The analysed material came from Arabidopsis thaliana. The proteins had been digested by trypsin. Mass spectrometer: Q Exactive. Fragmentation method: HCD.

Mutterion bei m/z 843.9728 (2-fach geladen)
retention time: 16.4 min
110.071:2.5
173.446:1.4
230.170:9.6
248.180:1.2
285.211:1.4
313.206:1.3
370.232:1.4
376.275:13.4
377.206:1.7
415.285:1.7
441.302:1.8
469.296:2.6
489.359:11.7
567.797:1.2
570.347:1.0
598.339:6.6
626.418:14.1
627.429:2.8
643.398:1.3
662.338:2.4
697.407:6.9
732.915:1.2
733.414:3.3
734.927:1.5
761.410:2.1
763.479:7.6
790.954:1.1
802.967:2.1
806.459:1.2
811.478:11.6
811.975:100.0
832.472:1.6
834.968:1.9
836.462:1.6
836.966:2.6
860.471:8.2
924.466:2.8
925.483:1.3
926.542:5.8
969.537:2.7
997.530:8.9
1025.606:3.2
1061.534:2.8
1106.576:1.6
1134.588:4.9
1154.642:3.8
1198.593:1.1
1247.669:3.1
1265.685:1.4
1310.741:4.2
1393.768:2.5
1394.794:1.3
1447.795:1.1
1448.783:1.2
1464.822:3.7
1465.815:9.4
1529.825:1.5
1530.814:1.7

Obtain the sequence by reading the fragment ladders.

Precursor m/z = 843.9728, charge = 2+, neutral mass = 1685.931 Da.

y-ion series, C-terminus onward, starting at 19.018 (water plus a proton):
y1 376.275: +357.257 = K(+229.16)
y2 489.359: +113.084 = L/I
y3 626.418: +137.059 = H
y4 763.479: +137.061 = H
y5 926.542: +163.063 = Y
y6 1025.606: +99.064 = V
y7 1154.642: +129.036 = E
y 1310.741: +156.099 = possibly R, or G + V (order not shown)
Final y -> MH+: 376.20 = M(+15.99) with the terminal +229.16

For the b series, read from the N-terminus and start from a proton (1.007):
b1 377.206: +376.199 = M(+15.99) with the terminal +229.16
b 662.338: +285.132 = possibly E + R, or V + W (order not shown)
b 761.410: +99.072 = V
b 924.466: +163.056 = Y
b 1061.534: +137.068 = H
b 1198.593: +137.059 = H
Delta mass, final b ion to full peptide (MH+ minus water): 470.33 = possibly K(+229.16) + L/I (order not shown)

These singly charged ions give only part of the sequence: [TMT6plex]-M[Oxidation]<156.099>EVYHHLK[TMT6plex]. L stands for leucine or isoleucine, which have the same mass.

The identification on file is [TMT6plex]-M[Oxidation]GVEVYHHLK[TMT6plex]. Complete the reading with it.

Gap 156.099 -> GV (156.090)
Whole peptide: calculated 1685.933 Da, measured 1685.931.

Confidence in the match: 0.99
Fragment matches:
811.98 → precursor-CH4SO 2+
626.42 → y3
376.28 → y1
489.36 → y2
230.17 → cleaved tag
997.53 → b7-CH4SO
860.47 → b6-CH4SO
763.48 → y4
697.41 → b5-CH4SO
598.34 → b4-CH4SO
926.54 → y5
1134.59 → b8-CH4SO
1310.74 → y9
1154.64 → y7
733.41 → a5
1025.61 → y6
1247.67 → b9-CH4SO
1061.53 → b7
924.47 → b6
469.30 → b3-CH4SO
110.07 → imm. H
662.34 → b4
761.41 → b5
834.97 → precursor-H2O 2+
377.21 → b1
370.23 → b2-CH4SO
1198.59 → b8